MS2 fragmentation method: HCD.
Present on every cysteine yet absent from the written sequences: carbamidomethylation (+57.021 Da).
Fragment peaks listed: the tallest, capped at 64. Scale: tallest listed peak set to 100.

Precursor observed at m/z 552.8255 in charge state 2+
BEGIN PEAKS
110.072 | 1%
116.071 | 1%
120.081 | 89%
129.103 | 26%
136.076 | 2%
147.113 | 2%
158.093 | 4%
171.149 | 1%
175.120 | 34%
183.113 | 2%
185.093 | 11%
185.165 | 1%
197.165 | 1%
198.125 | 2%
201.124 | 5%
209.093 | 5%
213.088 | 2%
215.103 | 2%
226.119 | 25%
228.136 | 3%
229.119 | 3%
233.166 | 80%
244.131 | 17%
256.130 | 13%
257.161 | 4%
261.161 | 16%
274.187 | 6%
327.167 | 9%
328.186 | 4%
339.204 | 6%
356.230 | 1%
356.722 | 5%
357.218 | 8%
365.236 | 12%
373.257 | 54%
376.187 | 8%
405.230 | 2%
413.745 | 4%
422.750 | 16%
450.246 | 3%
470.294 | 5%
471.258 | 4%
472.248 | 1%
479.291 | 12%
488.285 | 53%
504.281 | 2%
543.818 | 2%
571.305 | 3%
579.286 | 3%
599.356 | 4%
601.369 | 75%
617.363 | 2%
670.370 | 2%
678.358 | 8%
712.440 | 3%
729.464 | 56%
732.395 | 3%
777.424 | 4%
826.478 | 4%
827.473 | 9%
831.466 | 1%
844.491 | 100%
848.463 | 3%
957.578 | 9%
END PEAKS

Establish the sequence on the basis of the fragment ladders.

Precursor (2+) at m/z 552.8255: neutral mass 1103.636 Da.

y series | from C-terminus | start H2O + H+ (19.018):
y1 175.120: +156.102 = R
y2 274.187: +99.067 = V
y3 373.257: +99.070 = V
y4 488.285: +115.028 = D
y5 601.369: +113.084 = L/I
y6 729.464: +128.095 = K
y7 844.491: +115.027 = D
y8 957.578: +113.087 = L/I
What remains between the final y ion and the whole peptide (MH+)? 147.07 = F

b ladder as read from the N-terminus, with a proton (1.007) as the base:
b2 261.161: +260.154 = possibly F + L/I (order not shown)
b3 376.187: +115.026 = D
b4 504.281: +128.094 = K
b5 617.363: +113.082 = L/I
b6 732.395: +115.032 = D
b7 831.466: +99.071 = V
Mass difference, last b ion to MH+ minus H2O: 255.17 = possibly R + V (order not shown)

Result: FLDKLDVVR, 1103.634 Da (calculated). The ladders do not distinguish L from I.

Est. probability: 99%
Annotated peaks:
y7 844.49
F immonium 120.08
a2 233.17
y5 601.37
y6 729.46
y3 373.26
y4 488.29
y1 175.12
b4-NH3²⁺ 244.13
y7²⁺ 422.75
b2 261.16
y6²⁺ 365.24
y8²⁺ 479.29
y8 957.58
b3 376.19
y2 274.19
LD-CO internal 201.12
y6-NH3²⁺ 356.72
y7-H2O²⁺ 413.75
b5-H2O 599.36
y1-NH3 158.09
y4-NH3 471.26
LDV internal 328.19
y7-H2O 826.48
y2-NH3 257.16
b6 732.40
LD internal 229.12
y6-NH3 712.44
parent-H2O²⁺ 543.82
DV internal 215.10
b5 617.36
b4 504.28
y3-NH3 356.23
b7 831.47